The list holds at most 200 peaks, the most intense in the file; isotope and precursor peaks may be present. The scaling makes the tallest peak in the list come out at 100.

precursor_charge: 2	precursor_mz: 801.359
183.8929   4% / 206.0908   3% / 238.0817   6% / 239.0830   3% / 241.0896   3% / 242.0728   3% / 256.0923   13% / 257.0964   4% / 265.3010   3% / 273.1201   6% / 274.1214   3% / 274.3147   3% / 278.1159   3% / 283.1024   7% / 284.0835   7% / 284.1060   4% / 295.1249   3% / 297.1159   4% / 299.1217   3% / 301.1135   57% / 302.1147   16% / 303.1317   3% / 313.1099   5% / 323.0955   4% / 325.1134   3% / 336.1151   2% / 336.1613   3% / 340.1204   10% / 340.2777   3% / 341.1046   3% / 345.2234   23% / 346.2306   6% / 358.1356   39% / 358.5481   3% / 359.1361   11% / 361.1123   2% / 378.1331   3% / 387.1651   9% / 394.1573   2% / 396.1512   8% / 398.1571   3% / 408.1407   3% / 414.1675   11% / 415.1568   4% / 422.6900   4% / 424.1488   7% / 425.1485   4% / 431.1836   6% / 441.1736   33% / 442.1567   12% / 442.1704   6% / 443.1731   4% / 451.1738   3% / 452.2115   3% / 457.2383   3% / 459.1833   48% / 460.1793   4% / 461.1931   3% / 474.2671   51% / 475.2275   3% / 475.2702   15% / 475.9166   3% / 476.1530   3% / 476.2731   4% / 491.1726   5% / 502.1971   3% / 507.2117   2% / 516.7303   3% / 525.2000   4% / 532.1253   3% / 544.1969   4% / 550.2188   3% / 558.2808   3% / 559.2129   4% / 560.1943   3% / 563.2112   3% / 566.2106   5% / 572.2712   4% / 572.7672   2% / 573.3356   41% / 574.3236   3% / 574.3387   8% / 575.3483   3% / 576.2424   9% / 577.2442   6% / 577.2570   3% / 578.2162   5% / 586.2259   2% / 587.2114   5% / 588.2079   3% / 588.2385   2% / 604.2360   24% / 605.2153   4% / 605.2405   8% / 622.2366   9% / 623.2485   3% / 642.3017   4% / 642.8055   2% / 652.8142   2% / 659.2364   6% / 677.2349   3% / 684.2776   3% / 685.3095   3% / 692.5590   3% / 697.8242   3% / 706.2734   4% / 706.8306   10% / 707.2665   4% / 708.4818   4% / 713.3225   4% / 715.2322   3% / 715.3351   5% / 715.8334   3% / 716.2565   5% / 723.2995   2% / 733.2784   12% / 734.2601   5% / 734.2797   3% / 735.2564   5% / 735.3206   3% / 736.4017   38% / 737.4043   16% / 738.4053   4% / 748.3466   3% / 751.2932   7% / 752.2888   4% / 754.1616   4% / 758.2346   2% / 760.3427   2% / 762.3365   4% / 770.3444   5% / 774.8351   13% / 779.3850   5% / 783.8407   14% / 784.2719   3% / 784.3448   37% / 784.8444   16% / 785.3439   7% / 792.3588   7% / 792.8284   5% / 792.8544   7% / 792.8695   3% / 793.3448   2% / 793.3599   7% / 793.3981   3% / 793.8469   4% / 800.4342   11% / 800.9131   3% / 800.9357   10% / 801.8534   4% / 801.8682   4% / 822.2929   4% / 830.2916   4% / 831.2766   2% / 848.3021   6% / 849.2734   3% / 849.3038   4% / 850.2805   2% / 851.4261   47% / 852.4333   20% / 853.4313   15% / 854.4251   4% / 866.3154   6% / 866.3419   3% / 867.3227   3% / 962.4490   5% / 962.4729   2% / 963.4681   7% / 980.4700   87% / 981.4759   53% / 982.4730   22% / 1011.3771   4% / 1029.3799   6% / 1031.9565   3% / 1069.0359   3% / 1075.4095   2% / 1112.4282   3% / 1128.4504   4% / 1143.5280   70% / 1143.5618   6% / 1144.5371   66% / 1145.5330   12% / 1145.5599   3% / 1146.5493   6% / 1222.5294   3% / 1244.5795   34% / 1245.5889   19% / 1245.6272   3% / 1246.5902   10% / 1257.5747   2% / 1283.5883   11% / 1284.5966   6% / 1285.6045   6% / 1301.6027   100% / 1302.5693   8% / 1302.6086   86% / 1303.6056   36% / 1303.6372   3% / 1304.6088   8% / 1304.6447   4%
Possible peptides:
* (+57.02)-DQGTYEDYVEGLR | favoured
* D(+57.02)QGTYEDYVEGLR | outside chance
The site of the modification is ambiguous.
Protein: Myosin light polypeptide 6 (MYL6, P60660)
Peak annotations (best match):
- a(2), 273.1201
- b(2)-H2O, 283.1024
- b(2), 301.1135
- b(2) M+1, 302.1147
- y(3), 345.2234
- b(3), 358.1356
- b(3) M+1, 359.1361
- internal-YED, 408.1407
- b(4)-H2O, 441.1736
- b(4)-NH3, 442.1567
- y(4)-NH3, 457.2383
- b(4), 459.1833
- y(4), 474.2671
- y(4) M+1, 475.2702
- y(4) M+2, 476.2731
- internal-EDYV, 507.2117
- y(9) 2+, 572.2712
- y(5), 573.3356
- y(5) M+1, 574.3387
- b(5)-H2O, 604.2360
- b(5)-NH3, 605.2153
- b(5)-H2O M+1, 605.2405
- y(11)-H2O 2+, 642.3017
- y(11)-H2O 2+ M+1, 642.8055
- y(12) 2+, 715.3351
- y(12) 2+ M+1, 715.8334
- a(6), 723.2995
- b(6)-H2O, 733.2784
- b(6)-NH3, 734.2601
- b(6)-H2O M+1, 734.2797
- y(6), 736.4017
- y(6) M+1, 737.4043
- y(6) M+2, 738.4053
- b(6), 751.2932
- precursor-H2O 2+, 792.3588
- precursor-H2O 2+ M+1, 792.8544
- precursor-H2O 2+ M+2, 793.3599
- b(7)-H2O, 848.3021
- b(7)-H2O M+1, 849.3038
- y(7), 851.4261
- y(7) M+1, 852.4333
- y(7) M+2, 853.4313
- b(7), 866.3154
- b(7) M+1, 867.3227
- y(8)-H2O, 962.4490
- y(8), 980.4700
- y(8) M+1, 981.4759
- y(8) M+2, 982.4730
- b(8)-H2O, 1011.3771
- b(8), 1029.3799
- b(9), 1128.4504
- y(9), 1143.5280
- y(9) M+1, 1144.5371
- y(9) M+2, 1145.5330
- y(10), 1244.5795
- y(10) M+1, 1245.5889
- y(10) M+2, 1246.5902
- y(11)-H2O, 1283.5883
- y(11)-H2O M+1, 1284.5966
- y(11)-H2O M+2, 1285.6045
- y(11), 1301.6027
- y(11) M+1, 1302.6086
- y(11) M+2, 1303.6056
- y(11) M+3, 1304.6088

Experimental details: Derived from Homo sapiens. Conditions of this sample: strain: FreeStyle 293-F; material: cells; treatment: glucagon (1-29); dose: 1 µM; time: 10 min. Proteolysis was carried out with trypsin.